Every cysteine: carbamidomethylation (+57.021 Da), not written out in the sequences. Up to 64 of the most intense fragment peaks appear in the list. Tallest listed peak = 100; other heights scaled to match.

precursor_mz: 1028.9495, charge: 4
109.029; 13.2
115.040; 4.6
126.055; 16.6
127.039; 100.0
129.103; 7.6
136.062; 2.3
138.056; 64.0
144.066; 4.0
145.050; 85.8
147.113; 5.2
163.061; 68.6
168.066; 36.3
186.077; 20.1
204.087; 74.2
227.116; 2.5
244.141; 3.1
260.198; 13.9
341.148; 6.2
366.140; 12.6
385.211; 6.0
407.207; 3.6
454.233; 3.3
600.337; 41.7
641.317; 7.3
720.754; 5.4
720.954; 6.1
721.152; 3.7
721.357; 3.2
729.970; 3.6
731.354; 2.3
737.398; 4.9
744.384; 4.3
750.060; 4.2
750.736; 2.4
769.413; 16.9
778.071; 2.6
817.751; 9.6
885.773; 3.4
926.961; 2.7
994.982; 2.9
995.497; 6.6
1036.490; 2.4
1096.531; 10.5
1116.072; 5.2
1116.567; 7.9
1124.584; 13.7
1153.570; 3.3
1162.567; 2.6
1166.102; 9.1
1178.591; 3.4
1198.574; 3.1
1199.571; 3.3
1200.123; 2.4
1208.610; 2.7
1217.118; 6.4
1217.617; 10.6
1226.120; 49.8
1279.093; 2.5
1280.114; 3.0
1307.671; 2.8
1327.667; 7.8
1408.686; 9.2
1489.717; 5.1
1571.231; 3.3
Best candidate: SRYPHKPEIN[Glycan:HexNAc2Hex9]STTHPGADLK
Conf.: 90%
PTMs: an N-glycan of composition HexNAc2Hex9 on N10; Calculated monoisotopic mass: 4111.7738 Da; Precursor mass error: -1.2 ppm; Share of listed intensity explained: 51%; Bond coverage: 8 of 19; Taxon: Mus musculus; Residues the ladder does not order: S1-R2, P4-H5, P7-T13, P15-D18
Peak identities:
m/z 147.11: y1+ +K
m/z 260.20: y2+ +L
m/z 600.34: y6+
m/z 737.40: y7+ +H
m/z 244.14: b2+ +SR
m/z 407.21: b3+ +Y
m/z 641.32: b5+ +PH
m/z 769.41: b6+ +K
m/z 385.21: b6++
m/z 994.98: b18++
m/z 129.10: y1-H2O+
m/z 227.12: b2-NH3+
m/z 138.06: HexNAc fragment
m/z 144.07: HexNAc fragment
m/z 168.07: HexNAc-2H2O
m/z 186.08: HexNAc-H2O
m/z 204.09: HexNAc
m/z 366.14: HexHexNAc
m/z 750.06: Y0+++
m/z 817.75: Y1+++
m/z 1124.58: Y0++
m/z 1226.12: Y1++
m/z 1327.67: Y2++
m/z 1408.69: Y3++
m/z 1489.72: Y4++
m/z 341.15: int(PGAD)
m/z 454.23: int(PEIN)

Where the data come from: The sample under study is from Mus musculus. Recorded for this sample: material: liver. Proteins were digested with trypsin. The measurements were made on LTQ Orbitrap Velos.